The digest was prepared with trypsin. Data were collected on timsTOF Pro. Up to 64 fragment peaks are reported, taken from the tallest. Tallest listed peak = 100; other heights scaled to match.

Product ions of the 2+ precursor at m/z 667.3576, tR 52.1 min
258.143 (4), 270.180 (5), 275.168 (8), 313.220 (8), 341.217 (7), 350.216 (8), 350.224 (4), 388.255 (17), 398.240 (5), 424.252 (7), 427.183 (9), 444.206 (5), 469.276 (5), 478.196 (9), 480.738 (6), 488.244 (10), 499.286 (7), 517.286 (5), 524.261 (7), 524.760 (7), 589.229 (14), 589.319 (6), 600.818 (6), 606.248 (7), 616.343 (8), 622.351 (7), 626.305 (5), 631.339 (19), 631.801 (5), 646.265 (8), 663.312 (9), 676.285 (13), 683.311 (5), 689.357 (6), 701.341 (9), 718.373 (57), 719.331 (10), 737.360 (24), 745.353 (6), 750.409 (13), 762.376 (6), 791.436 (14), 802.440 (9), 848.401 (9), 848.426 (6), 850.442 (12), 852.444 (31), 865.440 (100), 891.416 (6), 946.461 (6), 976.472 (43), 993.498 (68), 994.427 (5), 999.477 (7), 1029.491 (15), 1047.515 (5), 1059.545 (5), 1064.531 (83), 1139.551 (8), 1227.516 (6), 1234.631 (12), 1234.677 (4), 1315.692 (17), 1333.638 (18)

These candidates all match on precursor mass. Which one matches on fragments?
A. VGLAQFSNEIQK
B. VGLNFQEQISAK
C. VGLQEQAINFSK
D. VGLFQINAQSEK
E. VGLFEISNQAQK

Choice A (VGLAQFSNEIQK).

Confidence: 99%
Peak annotations:
m/z 275.168: y2
m/z 388.255: y3
m/z 631.339: y5
m/z 718.373: y6
m/z 865.440: y7
m/z 993.498: y8
m/z 1064.531: y9
m/z 589.319: y10^2
m/z 1234.631: y11
m/z 270.180: b3
m/z 341.217: b4
m/z 469.276: b5
m/z 616.343: b6
m/z 946.461: b9
m/z 1059.545: b10
m/z 258.143: y2-NH3
m/z 499.286: y4-H2O
m/z 701.341: y6-NH3
m/z 976.472: y8-NH3
m/z 488.244: y8-H2O^2
m/z 1047.515: y9-NH3
m/z 524.261: y9-NH3^2
m/z 313.220: a4
m/z 444.206: int SNEI
m/z 478.196: int FSNE
m/z 524.760: y9-NH3^2+i